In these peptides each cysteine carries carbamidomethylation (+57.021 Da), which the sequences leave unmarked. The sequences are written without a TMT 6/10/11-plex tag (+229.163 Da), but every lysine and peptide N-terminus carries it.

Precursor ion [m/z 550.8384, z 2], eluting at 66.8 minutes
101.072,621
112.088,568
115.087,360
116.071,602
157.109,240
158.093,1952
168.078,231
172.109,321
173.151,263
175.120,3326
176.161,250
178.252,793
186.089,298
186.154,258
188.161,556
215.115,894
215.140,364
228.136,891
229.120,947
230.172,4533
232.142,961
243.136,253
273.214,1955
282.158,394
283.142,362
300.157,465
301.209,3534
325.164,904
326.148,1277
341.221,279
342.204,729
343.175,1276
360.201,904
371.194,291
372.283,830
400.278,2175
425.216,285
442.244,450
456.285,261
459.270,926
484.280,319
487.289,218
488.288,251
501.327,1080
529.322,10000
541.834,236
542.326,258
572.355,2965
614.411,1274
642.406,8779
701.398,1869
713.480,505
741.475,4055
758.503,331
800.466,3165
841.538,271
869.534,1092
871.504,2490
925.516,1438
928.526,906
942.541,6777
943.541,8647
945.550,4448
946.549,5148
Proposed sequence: AVEIVQGR (prob. 0.99)
PTMs: only the fixed ones
Precursor error: +6.4 ppm
Measured neutral mass: 1099.662 Da
Interpreted peaks:
175.120: y1
232.142: y2
360.201: y3
459.270: y4
572.355: y5
701.398: y6
800.466: y7
301.209: b1
400.278: b2
529.322: b3
642.406: b4
741.475: b5
869.534: b6
157.109: y1-H2O
158.093: y1-NH3
215.115: y2-NH3
343.175: y3-NH3
442.244: y4-NH3
273.214: a1
372.283: a2
501.327: a3
614.411: a4
713.480: a5
841.538: a6
541.834: prec-H2O++
542.326: prec-NH3++
186.089: internal-QG
215.140: internal-EI-CO
228.136: internal-VQ
229.120: internal-VE
243.136: internal-EI
341.221: internal-IVQ
342.204: internal-VEI
101.072: imm(Q)
112.088: imm(R-NH3)
230.172: cleaved tag

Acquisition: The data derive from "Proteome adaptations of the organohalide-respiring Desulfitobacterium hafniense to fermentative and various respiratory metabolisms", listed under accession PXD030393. Origin (species): Desulfitobacterium hafniense DCB-2. Sample details: strain: DCB-2; material: cells; extract: OFF-Gel peptide fraction; fraction: 08. Proteins were digested with trypsin. Mass spectrometer Orbitrap Fusion Lumos, fragmentation HCD.